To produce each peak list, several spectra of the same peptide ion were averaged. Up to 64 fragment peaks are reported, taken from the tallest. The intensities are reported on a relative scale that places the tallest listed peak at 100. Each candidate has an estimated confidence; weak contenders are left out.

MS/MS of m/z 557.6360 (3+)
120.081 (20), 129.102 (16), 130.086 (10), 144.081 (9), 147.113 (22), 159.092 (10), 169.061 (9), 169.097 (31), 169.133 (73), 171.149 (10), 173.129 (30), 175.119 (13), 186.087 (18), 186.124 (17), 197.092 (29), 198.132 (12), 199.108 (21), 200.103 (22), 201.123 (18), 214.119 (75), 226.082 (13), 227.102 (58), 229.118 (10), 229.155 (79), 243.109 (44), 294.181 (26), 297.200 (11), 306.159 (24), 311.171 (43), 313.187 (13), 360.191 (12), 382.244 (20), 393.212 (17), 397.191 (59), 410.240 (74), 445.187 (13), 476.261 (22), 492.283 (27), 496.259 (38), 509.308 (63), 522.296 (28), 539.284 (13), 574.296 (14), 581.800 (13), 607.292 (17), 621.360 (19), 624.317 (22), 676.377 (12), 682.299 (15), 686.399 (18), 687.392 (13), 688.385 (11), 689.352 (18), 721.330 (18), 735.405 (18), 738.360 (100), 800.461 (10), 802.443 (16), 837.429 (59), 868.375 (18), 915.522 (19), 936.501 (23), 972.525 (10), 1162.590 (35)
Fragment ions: 147.113 (y1+), 294.181 (y2+), 397.191 (y3+), 496.259 (y4+), 624.317 (y5+), 738.360 (y6+), 837.429 (y7+), 936.501 (y8+), 1162.590 (y10+), 581.800 (y10++), 214.119 (b2+), 311.171 (b3+), 410.240 (b4+), 509.308 (b5+), 735.405 (b7+), 129.102 (y1-H2O+), 130.086 (y1-NH3+), 607.292 (y5-NH3+), 721.330 (y6-NH3+), 197.092 (b2-NH3+), 393.212 (b4-NH3+), 492.283 (b5-NH3+), 915.522 (b9-H2O+), 186.124 (a2+), 382.244 (a4+), 199.108 (PE-CO internal), 201.123 (EV-CO internal), 227.102 (PE internal), 229.118 (EV internal), 243.109 (NQ internal), 313.187 (VVN internal), 445.187 (NQVC internal), 522.296 (PVVPE internal), 539.284 (PEVVN internal), 621.360 (PVVPEV internal), 120.081 (imm(F))
Assignment: VNPVVPEVVNQVCFK
How sure: 99%
Lower-ranked matches: none
Mods: none
Formula: C76H123N19O21S
Order not fixed by the main ion series: V1-N2, P6-E7

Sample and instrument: The analysed material came from Escherichia coli. Acquired with HCD fragmentation.